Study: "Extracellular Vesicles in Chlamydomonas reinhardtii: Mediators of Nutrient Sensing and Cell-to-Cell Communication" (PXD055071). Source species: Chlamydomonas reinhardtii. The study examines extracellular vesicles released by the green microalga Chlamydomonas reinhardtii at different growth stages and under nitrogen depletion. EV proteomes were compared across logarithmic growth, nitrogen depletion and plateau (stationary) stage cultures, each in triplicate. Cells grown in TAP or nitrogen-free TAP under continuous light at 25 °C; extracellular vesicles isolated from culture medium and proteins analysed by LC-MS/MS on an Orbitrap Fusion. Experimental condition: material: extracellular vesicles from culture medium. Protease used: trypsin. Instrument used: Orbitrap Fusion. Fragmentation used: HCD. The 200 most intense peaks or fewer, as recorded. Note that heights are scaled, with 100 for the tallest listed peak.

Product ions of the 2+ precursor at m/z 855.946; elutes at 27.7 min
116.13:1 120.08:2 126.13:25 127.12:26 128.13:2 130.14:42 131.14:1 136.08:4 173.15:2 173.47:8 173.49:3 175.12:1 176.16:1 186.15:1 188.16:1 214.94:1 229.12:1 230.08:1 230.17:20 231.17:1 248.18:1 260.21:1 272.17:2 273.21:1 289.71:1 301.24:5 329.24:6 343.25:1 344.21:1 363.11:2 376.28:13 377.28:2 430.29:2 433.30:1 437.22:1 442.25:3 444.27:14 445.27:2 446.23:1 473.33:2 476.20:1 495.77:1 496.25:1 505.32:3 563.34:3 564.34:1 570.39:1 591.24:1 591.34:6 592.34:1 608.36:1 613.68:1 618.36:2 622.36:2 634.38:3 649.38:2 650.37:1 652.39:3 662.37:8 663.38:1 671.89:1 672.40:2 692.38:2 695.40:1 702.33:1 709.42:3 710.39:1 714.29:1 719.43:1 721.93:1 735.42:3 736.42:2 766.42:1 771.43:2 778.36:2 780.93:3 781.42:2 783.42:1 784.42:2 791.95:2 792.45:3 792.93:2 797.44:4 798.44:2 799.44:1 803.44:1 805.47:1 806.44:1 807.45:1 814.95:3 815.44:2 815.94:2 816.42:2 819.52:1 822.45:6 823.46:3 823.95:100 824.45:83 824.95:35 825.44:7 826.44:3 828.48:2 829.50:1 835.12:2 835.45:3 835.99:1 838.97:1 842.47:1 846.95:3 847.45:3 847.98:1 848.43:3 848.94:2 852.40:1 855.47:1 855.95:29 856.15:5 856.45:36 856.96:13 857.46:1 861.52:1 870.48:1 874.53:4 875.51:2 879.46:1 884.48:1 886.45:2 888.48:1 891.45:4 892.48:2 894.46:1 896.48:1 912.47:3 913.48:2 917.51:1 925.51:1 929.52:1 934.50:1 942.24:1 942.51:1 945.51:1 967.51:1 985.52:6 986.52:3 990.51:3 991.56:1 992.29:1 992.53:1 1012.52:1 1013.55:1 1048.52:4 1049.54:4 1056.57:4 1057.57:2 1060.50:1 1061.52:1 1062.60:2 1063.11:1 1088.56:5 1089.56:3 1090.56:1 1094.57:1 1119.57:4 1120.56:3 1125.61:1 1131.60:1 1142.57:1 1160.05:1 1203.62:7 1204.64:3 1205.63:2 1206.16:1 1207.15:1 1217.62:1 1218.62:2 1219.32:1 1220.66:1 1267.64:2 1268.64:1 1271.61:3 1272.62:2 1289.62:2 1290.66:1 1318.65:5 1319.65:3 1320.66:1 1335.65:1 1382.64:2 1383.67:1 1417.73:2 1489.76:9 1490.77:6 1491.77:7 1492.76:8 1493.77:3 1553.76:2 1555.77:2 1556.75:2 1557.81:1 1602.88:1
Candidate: [+229.1629]-VDFAYSM[+15.9949]FEK[+229.1629], confident, 99%
Elemental formula: C74[13C]8H121N13[15N]2O22S | Matched intensity: 67% | Neutral mass: 1709.877 Da | Order taken from the database: none
Peak identities: 376.28 = y1 | 505.32 = y2 | 652.39 = y3 | 886.45 = y5 | 1382.64 = y9 | 329.24 = b1 | 444.27 = b2 | 591.34 = b3 | 662.37 = b4 | 825.44 = b5 | 912.47 = b6 | 634.38 = y3-18 | 735.42 = y4-64 | 822.45 = y5-64 | 985.52 = y6-64 | 1203.62 = y8-64 | 1318.65 = y9-64 | 894.46 = b6-18 | 1142.57 = b8-64 | 1271.61 = b9-64 | 301.24 = a1 | 563.34 = a3 | 797.44 = a5 | 823.95 = p-64(2+) | 855.95 = p(2+) | 120.08 = imm. F | 136.08 = imm. Y | 230.17 = intact tag | 126.13 = reporter ion | 127.12 = reporter ion | 128.13 = reporter ion | 130.14 = reporter ion | 131.14 = reporter ion | 231.17 = intact tag 13C | 377.28 = y1 13C | 445.27 = b2 13C | 564.34 = a3 13C | 592.34 = b3 13C | 663.38 = b4 13C | 798.44 = a5 13C | 799.44 = a5 13C2 | 823.46 = y5-64 13C | 824.45 = p-64(2+) 13C | 824.95 = p-64(2+) 13C2 | 826.44 = b5 13C | 856.45 = p(2+) 13C | 856.96 = p(2+) 13C2 | 857.46 = p(2+) 13C3 | 986.52 = y6-64 13C | 1272.62 = b9-64 13C | 1319.65 = y9-64 13C | 1320.66 = y9-64 13C2